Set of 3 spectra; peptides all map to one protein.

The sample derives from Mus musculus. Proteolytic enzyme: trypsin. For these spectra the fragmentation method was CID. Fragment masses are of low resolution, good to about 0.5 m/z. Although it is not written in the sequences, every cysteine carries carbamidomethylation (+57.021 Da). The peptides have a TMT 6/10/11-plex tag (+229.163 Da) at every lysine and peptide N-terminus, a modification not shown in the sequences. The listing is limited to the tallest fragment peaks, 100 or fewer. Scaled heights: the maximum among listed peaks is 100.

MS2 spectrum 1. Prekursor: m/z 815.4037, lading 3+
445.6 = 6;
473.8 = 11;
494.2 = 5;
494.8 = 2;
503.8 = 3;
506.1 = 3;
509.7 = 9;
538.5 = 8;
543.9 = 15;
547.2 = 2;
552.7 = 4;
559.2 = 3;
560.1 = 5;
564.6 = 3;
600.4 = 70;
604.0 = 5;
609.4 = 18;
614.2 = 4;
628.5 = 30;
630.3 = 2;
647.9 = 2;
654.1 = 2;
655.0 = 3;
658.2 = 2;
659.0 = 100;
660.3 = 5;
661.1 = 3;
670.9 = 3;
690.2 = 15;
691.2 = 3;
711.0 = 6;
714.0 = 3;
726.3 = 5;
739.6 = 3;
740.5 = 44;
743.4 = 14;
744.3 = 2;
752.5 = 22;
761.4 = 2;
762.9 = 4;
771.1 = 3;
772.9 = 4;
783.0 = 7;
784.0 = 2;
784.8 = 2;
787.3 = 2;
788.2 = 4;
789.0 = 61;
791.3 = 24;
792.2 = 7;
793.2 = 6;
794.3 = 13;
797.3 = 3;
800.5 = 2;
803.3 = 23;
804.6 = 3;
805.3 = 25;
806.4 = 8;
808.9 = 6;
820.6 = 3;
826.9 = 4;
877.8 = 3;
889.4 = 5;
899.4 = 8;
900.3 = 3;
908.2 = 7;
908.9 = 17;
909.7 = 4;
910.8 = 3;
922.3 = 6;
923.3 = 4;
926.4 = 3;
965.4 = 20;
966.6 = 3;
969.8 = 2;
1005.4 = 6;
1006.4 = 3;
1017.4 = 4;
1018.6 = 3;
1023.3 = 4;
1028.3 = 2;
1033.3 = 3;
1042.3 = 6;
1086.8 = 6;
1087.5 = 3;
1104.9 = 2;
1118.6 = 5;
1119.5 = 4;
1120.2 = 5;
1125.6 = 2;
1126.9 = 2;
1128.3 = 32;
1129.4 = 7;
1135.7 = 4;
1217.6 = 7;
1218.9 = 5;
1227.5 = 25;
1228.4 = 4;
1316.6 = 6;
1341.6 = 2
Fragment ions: 473.8 (b7^2+); 506.1 (y4); 600.4 (b10-H2O^2+); 609.4 (b10^2+); 659.0 (b11^2+); 690.2 (y6); 691.2 (y6 13C); 726.3 (b5); 740.5 (b12^2+); 805.3 (y7); 806.4 (y7 13C); 965.4 (y8); 1128.3 (y9); 1129.4 (y9 13C); 1217.6 (b10); 1227.5 (y10); 1228.4 (y10 13C)
Candidates:
  LAIQAYGASIVYCDPSDESR: very strong, 99%

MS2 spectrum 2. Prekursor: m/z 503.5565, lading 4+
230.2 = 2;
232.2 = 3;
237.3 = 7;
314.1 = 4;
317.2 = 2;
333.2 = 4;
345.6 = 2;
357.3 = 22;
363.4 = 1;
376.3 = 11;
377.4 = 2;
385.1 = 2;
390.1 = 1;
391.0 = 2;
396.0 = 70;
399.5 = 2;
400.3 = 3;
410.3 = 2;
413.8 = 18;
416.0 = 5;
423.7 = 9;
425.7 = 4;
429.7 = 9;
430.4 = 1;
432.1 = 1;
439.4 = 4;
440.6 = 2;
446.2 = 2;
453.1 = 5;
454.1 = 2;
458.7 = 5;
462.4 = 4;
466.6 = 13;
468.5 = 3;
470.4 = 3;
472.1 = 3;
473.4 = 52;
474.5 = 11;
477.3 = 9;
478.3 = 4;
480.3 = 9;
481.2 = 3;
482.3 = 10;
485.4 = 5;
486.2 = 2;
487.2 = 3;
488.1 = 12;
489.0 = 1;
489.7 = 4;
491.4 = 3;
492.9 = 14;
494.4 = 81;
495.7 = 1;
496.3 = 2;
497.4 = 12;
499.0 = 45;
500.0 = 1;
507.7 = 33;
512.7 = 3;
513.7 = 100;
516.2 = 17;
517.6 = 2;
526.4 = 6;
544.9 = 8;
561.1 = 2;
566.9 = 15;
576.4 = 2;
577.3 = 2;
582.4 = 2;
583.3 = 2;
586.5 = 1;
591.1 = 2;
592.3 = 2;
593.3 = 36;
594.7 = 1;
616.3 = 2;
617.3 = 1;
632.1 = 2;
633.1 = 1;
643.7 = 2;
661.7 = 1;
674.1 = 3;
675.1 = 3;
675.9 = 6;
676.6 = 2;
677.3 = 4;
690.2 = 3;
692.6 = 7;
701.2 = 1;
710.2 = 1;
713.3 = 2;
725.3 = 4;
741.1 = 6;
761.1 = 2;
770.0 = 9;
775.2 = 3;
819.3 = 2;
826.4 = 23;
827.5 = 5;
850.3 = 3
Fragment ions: 376.3 (y1); 377.4 (y1 13C); 396.0 (y6^3+); 400.3 (b2); 413.8 (b6^2+); 429.7 (y7^3+); 473.4 (y2); 474.5 (y2 13C); 480.3 (y4^2+); 485.4 (a3); 499.0 (parent-H2O^4+); 544.9 (y5^2+); 593.3 (y6^2+); 725.3 (b5); 770.0 (b10^2+); 826.4 (b6); 827.5 (b6 13C)
Candidates:
  GLIPDTPEEKPK: very strong, 99%

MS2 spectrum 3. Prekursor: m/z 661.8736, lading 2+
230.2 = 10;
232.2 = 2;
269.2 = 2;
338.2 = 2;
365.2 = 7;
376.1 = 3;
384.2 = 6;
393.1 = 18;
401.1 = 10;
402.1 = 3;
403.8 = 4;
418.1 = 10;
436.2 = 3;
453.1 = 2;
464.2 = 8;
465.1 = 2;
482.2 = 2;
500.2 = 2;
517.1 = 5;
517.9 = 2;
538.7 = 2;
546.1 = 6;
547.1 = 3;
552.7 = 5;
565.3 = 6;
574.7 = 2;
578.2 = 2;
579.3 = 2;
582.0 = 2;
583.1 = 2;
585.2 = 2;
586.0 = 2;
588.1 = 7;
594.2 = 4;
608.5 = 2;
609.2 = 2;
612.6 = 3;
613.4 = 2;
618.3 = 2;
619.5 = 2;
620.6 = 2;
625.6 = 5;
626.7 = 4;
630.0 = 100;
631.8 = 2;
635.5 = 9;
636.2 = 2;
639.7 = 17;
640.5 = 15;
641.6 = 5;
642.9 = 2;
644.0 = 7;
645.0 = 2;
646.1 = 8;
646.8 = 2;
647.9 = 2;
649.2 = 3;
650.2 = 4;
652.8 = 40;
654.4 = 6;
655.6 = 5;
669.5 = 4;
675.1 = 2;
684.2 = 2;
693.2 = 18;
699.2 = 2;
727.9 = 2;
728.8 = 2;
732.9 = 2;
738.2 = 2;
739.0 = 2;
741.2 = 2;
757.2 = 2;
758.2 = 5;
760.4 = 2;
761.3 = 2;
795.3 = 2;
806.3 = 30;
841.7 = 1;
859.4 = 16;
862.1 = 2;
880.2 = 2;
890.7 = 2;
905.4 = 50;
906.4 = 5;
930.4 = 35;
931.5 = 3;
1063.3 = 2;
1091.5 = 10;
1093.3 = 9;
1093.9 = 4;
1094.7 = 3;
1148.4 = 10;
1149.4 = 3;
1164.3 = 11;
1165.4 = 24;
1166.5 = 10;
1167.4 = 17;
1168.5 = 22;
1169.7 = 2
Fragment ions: 232.2 (y2); 365.2 (a1); 393.1 (b1); 401.1 (y3-NH3); 402.1 (y3-NH3 13C); 418.1 (y3); 436.2 (a2); 464.2 (b2); 465.1 (b2 13C); 517.1 (y4); 565.3 (b3); 652.8 (parent-H2O^2+); 693.2 (b4); 758.2 (y6); 806.3 (b5); 859.4 (y7); 905.4 (b6); 906.4 (b6 13C); 930.4 (y8); 931.5 (y8 13C); 1091.5 (b7)
Candidates:
  YATQLVWGR: very strong, 99%

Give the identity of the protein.
Serine racemase (Srr, Q9QZX7).

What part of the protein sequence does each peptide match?
GLIPDTPEEKPK (66-77), LAIQAYGASIVYCDPSDESR (116-135), YATQLVWGR (269-277).

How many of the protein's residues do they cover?
41 out of 339 residues (12%).